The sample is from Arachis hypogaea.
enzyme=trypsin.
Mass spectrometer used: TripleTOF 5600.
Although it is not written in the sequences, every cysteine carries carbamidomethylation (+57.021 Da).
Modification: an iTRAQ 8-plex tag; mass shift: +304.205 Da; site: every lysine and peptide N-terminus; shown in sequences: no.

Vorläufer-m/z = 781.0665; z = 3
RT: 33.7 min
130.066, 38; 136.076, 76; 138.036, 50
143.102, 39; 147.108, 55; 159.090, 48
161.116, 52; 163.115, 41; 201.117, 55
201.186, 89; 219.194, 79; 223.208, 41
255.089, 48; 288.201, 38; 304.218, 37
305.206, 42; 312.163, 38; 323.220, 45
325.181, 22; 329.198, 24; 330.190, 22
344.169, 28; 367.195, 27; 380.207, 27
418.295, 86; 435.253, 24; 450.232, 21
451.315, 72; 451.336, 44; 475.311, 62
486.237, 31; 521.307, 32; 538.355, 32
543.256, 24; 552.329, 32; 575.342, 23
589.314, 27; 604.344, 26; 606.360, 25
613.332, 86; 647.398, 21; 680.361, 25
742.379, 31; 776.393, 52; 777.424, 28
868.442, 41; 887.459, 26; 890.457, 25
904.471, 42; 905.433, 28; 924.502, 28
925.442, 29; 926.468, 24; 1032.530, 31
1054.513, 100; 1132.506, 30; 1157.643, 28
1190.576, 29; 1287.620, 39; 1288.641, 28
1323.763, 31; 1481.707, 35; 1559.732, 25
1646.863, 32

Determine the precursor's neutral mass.
M = (m/z − 1.00728) × 3 = 2340.178 Da.

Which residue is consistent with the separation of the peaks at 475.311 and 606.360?
Subtraction gives 131.049, which matches the residue mass of methionine (M) (131.040).

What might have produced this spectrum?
{"LGMFDGEPSAQQYGNLGPR": 0.99}

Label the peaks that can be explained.
mz,ion
329.198,y3
613.332,y6
776.393,y7
904.471,y8
1032.530,y9
1190.576,y11
1287.620,y12
418.295,b1
475.311,b2
606.360,b3
868.442,b5
1054.513,b7
312.163,y3-NH3
136.076,imm Y

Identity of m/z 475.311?
The ion b2 gives the peak at m/z 475.311; it corresponds to the first 2 residues (LG), charge 1+.

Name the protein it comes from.
Fibronectin type III-like domain-containing protein (Ahy_B04g070162, A0A444ZFA5), residues 430 to 448 (not unique: other genes encoding it, 1).